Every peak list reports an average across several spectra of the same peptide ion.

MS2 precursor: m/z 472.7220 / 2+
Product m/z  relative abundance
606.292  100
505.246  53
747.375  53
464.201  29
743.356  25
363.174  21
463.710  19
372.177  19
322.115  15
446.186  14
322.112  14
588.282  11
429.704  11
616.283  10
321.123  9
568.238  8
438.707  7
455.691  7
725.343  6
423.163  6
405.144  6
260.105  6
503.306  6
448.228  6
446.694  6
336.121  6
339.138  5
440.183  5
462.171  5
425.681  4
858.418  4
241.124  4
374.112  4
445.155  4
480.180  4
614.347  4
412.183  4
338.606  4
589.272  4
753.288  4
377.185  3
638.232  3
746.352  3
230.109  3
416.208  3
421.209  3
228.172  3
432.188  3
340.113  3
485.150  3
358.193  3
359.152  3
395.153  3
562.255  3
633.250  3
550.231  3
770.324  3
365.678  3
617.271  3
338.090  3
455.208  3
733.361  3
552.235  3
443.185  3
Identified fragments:
- 377.185: y3
- 448.228: y4
- 505.246: y5
- 606.292: y6
- 743.356: y7
- 372.177: y7++
- 339.138: b3
- 440.183: b4
- 568.238: b6
- 770.324: b8
- 588.282: y6-H2O
- 589.272: y6-NH3
- 725.343: y7-H2O
- 363.174: y7-H2O++
- 321.123: b3-H2O
- 322.115: b3-NH3
- 423.163: b4-NH3
- 480.180: b5-NH3
- 550.231: b6-H2O
- 753.288: b8-NH3
- 412.183: a4
- 463.710: prec-H2O++
- 464.201: prec-NH3++
- 230.109: internal-TGA
- 260.105: internal-GAM
Top hit: SNHTGAMAR, confident
PTMs: none
Explained intensity: 61%

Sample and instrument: The sample was taken from Zea mays. For these spectra the fragmentation method was CID.